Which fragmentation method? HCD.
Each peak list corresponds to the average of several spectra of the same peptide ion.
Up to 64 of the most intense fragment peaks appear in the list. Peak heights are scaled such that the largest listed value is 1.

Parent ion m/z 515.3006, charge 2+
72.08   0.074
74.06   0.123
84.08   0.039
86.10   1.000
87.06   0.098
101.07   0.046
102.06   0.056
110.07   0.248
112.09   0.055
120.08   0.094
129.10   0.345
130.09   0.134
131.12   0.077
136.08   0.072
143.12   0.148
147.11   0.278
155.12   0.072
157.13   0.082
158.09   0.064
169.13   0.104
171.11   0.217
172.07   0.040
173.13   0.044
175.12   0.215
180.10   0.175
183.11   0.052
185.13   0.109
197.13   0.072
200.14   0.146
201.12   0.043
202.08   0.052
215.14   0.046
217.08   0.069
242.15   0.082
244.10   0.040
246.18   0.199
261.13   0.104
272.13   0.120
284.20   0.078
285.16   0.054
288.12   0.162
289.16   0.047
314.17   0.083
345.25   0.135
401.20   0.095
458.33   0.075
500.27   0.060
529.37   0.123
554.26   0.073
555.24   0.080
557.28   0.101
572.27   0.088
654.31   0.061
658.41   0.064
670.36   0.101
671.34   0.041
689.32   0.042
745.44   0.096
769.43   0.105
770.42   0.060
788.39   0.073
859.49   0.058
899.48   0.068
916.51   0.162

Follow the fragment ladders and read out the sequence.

Charge 2+ and m/z 515.3006 put the neutral mass of the precursor at 1028.587 Da.

The y ladder begins at 19.018 (water plus a proton) and is read from the C-terminus:
y1 147.11: +128.09 = K
y2 246.18: +99.07 = V
y3 345.25: +99.07 = V
y4 458.33: +113.08 = L/I
y5 529.37: +71.04 = A
y6 658.41: +129.04 = E
y7 745.44: +87.03 = S
y8 859.49: +114.05 = N
y9 916.51: +57.02 = G
Subtracting the last y ion from MH+: 113.08 = L/I

b ions: N-terminus first, starting mass one proton (1.007):
b2 171.11: +170.10 = a gap (could be A + V, or G + L/I, in either order)
b3 285.16: +114.05 = N
b 572.27: +287.11 = a gap (could be T + W, in either order)

The peptide assignment is LGNSEALVVK, for which the calculated mass is 1028.587 Da. Note that the steps do not separate L from I.

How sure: 99%
Fragment assignments: Imm-V (72.08), Imm-K-17 (84.08), Imm-L/I (86.10), Imm-N (87.06), Imm-E (102.06), y1-18 (129.10), y1-17 (130.09), a2 (143.12), y1 (147.11), int(AL-28) (157.13), b2 (171.11), int(GN) (172.07), int(AL) (185.13), int(NS) (202.08), int(SE) (217.08), y2 (246.18), int(ALV) (284.20), b3 (285.16), int(SEA) (288.12), int(EAL) (314.17), y3 (345.25), int(SEAL) (401.20), y4 (458.33), y5 (529.37), b6-18 (554.26), b6-17 (555.24), b6 (572.27), y6 (658.41), y7 (745.44), y8 (859.49), y9-17 (899.48), y9 (916.51)